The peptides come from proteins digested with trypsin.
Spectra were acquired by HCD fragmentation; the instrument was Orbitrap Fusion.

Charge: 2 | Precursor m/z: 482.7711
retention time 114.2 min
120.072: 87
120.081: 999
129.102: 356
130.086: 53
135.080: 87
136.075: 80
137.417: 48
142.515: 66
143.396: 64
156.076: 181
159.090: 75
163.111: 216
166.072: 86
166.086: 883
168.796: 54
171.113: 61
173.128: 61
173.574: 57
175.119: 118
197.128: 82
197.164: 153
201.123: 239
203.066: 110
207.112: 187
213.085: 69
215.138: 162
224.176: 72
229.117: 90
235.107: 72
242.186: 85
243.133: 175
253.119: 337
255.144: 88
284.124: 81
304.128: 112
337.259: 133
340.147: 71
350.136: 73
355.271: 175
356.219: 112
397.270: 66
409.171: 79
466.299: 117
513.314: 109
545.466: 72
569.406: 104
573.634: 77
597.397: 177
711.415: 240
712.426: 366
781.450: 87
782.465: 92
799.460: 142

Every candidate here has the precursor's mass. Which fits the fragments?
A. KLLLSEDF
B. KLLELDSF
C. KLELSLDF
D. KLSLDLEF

The answer is B. Number of matched b and y ions: 4 for A, 7 for B, 3 for C and 3 for D.

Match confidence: 98%
Interpreted peaks:
ion	m/z
imm. F	120.081
y1	166.086
internal LD-28	201.123
internal DS	203.066
internal LE-28	215.138
b2-18	224.176
internal LD	229.117
y2-18	235.107
b2	242.186
internal LE	243.133
y2	253.119
b3-18	337.259
y3-18	350.136
b3	355.271
internal LLE	356.219
b4-18	466.299
a5	569.406
b5	597.397
b6	712.426
b7-18	781.450
b7	799.460